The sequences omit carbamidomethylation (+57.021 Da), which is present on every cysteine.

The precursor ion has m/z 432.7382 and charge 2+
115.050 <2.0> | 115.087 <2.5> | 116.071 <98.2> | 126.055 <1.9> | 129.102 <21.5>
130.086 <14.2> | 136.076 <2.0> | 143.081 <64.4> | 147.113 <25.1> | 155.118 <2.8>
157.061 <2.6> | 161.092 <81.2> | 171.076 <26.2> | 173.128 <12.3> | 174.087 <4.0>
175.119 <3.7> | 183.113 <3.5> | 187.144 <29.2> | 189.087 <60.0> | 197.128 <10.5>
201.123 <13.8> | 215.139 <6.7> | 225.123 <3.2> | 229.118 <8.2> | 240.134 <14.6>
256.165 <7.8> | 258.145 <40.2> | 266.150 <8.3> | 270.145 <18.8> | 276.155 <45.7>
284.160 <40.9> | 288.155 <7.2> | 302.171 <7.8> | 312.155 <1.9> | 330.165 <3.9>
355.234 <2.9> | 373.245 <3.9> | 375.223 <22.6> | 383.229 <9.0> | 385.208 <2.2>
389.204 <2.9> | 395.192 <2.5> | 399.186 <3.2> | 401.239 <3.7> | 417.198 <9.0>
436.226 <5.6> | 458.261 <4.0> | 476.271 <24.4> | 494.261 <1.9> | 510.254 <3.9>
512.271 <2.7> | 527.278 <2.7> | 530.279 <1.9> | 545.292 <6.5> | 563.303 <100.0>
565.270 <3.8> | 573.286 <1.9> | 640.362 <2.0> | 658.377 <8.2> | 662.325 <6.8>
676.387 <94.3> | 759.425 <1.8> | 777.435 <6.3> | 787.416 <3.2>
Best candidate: STLSTVEK
Confidence: secure, 99%
Elemental formula: C36H65N9O15
Theoretical neutral mass: 863.4600 Da
Precursor mass error: +2.1 ppm
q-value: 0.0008
Protein: Phycobiliprotein ApcE (apcE, P28035)
Location: 277-284
Taxon: Synechococcus sp.
Neutral mass: 863.462 Da
Interpreted peaks:
563.303,y5+
676.387,y6+
161.092,a2+
189.087,b2+
276.155,y2+
284.160,b3-H2O+
258.145,y2-H2O+
187.144,int(TL-CO)
171.076,b2-H2O+
147.113,y1+
476.271,y4+
375.223,y3+
129.102,y1-H2O+
270.145,int(STV-H2O)
130.086,y1-NH3+
201.123,int(LS)
173.128,int(LS-CO)
197.128,int(TL-H2O)
417.198,int(STVE)
229.118,int(VE)
658.377,y6-H2O+
302.171,b3+
288.155,int(STV)
215.139,int(TL)
545.292,y5-H2O+
777.435,y7+
458.261,y4-H2O+
330.165,int(TVE)
401.239,int(LSTV)
183.113,int(LS-H2O)
389.204,b4+
312.155,int(TVE-H2O)
759.425,y7-H2O+

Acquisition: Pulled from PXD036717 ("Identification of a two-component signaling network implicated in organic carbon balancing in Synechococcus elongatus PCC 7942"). The origin of the sample is Synechococcus elongatus PCC 7942 = FACHB-805. The protease used was trypsin. Spectra were acquired on Q Exactive. Multiply charged fragments may be listed at their singly charged m/z, since the data were charge-deconvoluted.